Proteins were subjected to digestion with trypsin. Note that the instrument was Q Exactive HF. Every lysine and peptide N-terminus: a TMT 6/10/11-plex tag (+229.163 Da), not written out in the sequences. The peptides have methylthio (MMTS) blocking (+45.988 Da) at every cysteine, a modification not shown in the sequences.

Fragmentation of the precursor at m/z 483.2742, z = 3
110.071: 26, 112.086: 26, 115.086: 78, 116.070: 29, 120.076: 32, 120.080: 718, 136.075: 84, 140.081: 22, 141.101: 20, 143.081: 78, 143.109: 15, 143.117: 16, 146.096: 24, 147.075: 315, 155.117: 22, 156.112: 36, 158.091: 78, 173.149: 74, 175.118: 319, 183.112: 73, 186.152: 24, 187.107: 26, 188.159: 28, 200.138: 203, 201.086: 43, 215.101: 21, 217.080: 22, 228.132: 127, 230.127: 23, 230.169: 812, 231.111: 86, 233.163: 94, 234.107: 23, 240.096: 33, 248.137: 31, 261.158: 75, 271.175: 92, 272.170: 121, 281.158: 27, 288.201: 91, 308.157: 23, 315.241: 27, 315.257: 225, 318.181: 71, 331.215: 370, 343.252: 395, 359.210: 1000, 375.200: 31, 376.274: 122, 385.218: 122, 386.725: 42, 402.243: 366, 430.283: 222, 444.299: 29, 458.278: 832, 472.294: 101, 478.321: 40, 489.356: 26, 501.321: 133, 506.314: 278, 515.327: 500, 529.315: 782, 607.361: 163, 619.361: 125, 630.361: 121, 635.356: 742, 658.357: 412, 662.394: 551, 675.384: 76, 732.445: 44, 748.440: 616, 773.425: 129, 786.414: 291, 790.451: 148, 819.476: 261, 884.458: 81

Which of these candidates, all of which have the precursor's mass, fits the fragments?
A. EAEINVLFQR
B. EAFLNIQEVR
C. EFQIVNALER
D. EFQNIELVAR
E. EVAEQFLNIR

Choose E, EVAEQFLNIR. The b and y ions that match come to 4 for A, 2 for B, 2 for C, 2 for D and 11 for E.

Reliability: 99%
Peak assignments: 175.118 y1, 288.201 y2, 402.243 y3, 515.327 y4, 662.394 y5, 790.451 y6, 359.210 b1, 458.278 b2, 529.315 b3, 658.357 b4, 786.414 b5, 158.091 y1-NH3, 271.175 y2-NH3, 385.218 y3-NH3, 773.425 y6-NH3, 331.215 a1, 430.283 a2, 501.321 a3, 630.361 a4, 200.138 int(LN-CO), 201.086 int(AE), 228.132 int(LN), 233.163 int(FL-CO), 261.158 int(FL), 375.200 int(FLN), 112.086 immonium R-NH3, 120.080 immonium F, 230.169 cleaved tag